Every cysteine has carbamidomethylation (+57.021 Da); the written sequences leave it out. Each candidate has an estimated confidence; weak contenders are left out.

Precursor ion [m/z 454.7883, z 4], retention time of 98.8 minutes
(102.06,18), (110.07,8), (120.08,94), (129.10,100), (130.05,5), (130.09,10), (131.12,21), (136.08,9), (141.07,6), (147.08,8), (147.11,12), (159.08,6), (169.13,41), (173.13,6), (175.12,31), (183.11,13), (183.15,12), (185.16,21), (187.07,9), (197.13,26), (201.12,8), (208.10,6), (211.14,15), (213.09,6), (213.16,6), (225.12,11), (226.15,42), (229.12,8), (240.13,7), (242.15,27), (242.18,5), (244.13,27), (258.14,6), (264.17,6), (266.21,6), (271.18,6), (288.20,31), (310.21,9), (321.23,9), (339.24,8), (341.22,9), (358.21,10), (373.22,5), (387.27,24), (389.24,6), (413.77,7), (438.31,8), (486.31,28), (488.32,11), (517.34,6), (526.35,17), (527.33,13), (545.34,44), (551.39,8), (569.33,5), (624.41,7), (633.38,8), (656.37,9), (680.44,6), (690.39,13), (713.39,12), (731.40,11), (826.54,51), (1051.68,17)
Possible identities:
* LQVLDPVPKPVIKIEK (prob. 0.99)
Modified residues: none | Elemental formula: C86H150N20O22 | Theoretical neutral mass: 1815.1234 Da | Error: +0.4 ppm | Share of listed intensity explained: 30% | Bonds covered: 8 of 15 | Protein's organism: Homo sapiens | Precursor neutral mass: 1815.124 Da
Interpreted peaks: 102.06 = immonium E, 129.10 = y1-18, 130.09 = y1-17, 147.11 = y1, 225.12 = b2-17, 242.15 = b2, 258.14 = y2-18, 341.22 = b3, 389.24 = y3, 413.77 = y7(2+), 517.34 = y4, 526.35 = y9(2+), 569.33 = b5, 624.41 = y11(2+), 826.54 = y7, 1051.68 = y9

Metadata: Species sampled: Homo sapiens. For digestion, trypsin was used. Fragmentation | HCD.